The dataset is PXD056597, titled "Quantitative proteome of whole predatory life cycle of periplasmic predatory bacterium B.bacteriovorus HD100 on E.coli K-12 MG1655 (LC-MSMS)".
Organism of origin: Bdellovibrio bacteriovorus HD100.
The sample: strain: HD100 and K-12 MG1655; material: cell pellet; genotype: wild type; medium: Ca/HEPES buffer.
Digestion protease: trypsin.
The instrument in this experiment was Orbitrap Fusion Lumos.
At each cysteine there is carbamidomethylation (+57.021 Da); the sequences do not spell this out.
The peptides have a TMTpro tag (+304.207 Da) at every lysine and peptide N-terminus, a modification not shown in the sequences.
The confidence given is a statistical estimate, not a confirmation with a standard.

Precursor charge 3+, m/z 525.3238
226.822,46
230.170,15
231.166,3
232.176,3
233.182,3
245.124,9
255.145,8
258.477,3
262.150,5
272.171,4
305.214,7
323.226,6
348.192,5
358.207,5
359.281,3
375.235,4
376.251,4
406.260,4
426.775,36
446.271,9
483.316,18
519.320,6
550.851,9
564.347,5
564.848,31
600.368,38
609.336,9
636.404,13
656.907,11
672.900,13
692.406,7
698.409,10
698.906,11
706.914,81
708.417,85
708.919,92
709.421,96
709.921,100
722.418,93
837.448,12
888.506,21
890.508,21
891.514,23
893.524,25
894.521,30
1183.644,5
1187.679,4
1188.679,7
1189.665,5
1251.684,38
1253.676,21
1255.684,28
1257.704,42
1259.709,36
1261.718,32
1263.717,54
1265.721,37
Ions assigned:
- y2, 262.150
- y3, 375.235
- y4, 446.271
- y5, 609.336
- y6, 722.418
- y7, 837.448
- b2^2+, 426.775
- b3^2+, 483.316
- b4^2+, 564.848
- b5^2+, 600.368
- b6^2+, 656.907
- y2-NH3, 245.124
- y3-NH3, 358.207
- parent-H2O^3+, 519.320
- int(LYA), 348.192
- intact tag, 305.214
Peptide matches:
1) KDLYALSR (confident, 99%)
Chemical formula: C59[13C]14H122N14[15N]4O19
Share of listed intensity explained: 22%
Bonds covered: 6 of 7
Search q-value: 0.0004
Source protein: Methylisocitrate lyase (Bd2502, Q6MKA5)
Position in protein: 275-282
Protein's organism: Bdellovibrio bacteriovorus